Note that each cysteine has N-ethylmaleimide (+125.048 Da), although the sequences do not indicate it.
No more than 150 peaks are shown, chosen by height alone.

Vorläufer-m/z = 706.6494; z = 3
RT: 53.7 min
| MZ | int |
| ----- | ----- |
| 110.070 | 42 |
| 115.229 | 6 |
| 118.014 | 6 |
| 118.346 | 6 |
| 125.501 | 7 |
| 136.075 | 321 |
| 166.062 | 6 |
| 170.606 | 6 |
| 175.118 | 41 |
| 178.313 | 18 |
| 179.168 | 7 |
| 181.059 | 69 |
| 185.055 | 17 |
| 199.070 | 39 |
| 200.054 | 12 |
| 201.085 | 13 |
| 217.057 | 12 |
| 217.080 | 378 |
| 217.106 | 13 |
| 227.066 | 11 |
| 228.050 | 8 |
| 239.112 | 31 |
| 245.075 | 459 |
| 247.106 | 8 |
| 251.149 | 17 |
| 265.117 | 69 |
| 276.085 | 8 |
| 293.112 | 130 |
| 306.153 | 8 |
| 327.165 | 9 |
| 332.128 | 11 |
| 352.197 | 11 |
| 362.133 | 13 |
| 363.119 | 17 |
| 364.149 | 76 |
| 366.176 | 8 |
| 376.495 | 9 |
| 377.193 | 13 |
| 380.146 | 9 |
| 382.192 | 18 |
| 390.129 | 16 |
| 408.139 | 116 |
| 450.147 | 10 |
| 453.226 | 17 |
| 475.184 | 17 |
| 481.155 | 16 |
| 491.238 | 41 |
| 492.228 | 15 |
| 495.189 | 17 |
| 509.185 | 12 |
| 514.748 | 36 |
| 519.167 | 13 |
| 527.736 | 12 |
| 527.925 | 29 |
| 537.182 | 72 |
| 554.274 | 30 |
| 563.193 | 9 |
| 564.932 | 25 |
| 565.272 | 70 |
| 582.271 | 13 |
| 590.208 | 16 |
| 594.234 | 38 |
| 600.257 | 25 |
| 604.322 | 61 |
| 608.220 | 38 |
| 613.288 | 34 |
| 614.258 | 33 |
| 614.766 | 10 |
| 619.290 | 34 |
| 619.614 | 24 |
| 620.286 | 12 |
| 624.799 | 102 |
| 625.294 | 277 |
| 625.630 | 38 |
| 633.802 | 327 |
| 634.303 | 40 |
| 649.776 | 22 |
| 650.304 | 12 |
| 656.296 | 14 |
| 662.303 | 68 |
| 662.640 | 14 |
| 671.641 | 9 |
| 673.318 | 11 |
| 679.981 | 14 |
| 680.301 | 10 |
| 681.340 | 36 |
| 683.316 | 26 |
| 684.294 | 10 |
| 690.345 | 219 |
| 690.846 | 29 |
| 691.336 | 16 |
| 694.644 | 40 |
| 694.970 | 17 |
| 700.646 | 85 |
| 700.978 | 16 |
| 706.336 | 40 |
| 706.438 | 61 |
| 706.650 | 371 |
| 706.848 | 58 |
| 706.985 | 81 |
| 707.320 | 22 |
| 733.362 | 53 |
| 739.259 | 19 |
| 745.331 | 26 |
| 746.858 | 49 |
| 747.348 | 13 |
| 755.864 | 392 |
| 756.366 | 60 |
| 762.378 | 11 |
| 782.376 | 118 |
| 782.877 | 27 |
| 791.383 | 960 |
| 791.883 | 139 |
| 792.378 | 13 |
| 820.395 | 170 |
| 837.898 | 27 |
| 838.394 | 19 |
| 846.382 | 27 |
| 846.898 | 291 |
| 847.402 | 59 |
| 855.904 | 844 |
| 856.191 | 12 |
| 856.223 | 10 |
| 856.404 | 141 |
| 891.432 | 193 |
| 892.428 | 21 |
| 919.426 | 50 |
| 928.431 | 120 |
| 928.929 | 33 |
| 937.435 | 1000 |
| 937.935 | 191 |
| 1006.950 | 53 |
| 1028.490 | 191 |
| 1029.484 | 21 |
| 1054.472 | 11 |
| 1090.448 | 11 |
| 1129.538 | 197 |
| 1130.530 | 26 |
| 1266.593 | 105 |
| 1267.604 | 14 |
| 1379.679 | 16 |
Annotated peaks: y1 +R = 175.118, y3 +AM = 377.193, y4 +N = 491.238, y5 +L = 604.322, y6 +E = 733.362, y7 +S = 820.395, y8 +A = 891.432, y9 +H = 1028.490, y9 2+ = 514.748, y10 +T = 1129.538, y10 2+ = 565.272, y11 +H = 1266.593, y11 2+ = 633.802, y12 +I = 1379.679, y12 2+ = 690.345, y13 2+ +M = 755.864, y14 2+ +A = 791.383, y15 2+ +E = 855.904, y16 2+ +Y = 937.435, b2 +DE = 245.075, b3 +Y = 408.139, b4 +E = 537.182, b5 +A = 608.220, b6 +M = 739.259, b9 +IHT = 1090.448, b10 2+ +H = 614.258, b11 2+ +A = 649.776, y11-H2O 2+ = 624.799, y11-NH3 2+ = 625.294, y12-H2O 2+ = 681.340, y13-H2O 2+ = 746.858, y13-NH3 2+ = 747.348, y14-H2O 2+ = 782.376, y15-H2O 2+ = 846.898, y16-H2O 2+ = 928.431, b2-H2O = 227.066, b3-H2O = 390.129, b4-H2O = 519.167, b5-H2O = 590.208, a2 = 217.080, a3 = 380.146, a4 = 509.185, prec-H2O 3+ = 700.646, prec 3+ = 706.650, internal-EA = 201.085, internal-HT = 239.112, internal-IH = 251.149, internal-EY-CO = 265.117, internal-EY = 293.112, internal-EAM = 332.128, internal-IHT = 352.197, internal-YEA = 364.149, internal-MIH = 382.192, internal-AMIH = 453.226, internal-YEAM = 495.189, Imm-H = 110.070, Imm-Y = 136.075, y11 2+ isotope = 634.303, y12 2+ isotope = 690.846, prec-H2O 3+ isotope = 700.978, prec 3+ isotope = 706.985, prec 3+ 2nd isotope = 707.320, y13 2+ isotope = 756.366, y14-H2O 2+ isotope = 782.877, y14 2+ isotope = 791.883, y14 2+ 2nd isotope = 792.378, y15-H2O 2+ isotope = 847.402, y15 2+ isotope = 856.404, y8 isotope = 892.428, y16-H2O 2+ isotope = 928.929, y16 2+ isotope = 937.935, y11 isotope = 1267.604
Possible sequences:
1) DEYEAMIHTHASELNAMR 0.99
Precursor error: -2.0 ppm
Cleavages seen: 15 of 17
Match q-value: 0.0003
Observed mass: 2116.926 Da

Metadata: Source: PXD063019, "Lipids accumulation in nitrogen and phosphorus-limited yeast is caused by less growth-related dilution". Species in the dataset: Yarrowia lipolytica and Rhodotorula toruloides. Conditions of this sample: strain: IFO0880; material: cells; method: label-free data-dependent acquisition, Orbitrap Fusion Lumos. Digestion enzyme: trypsin. MS2 fragmentation method: HCD.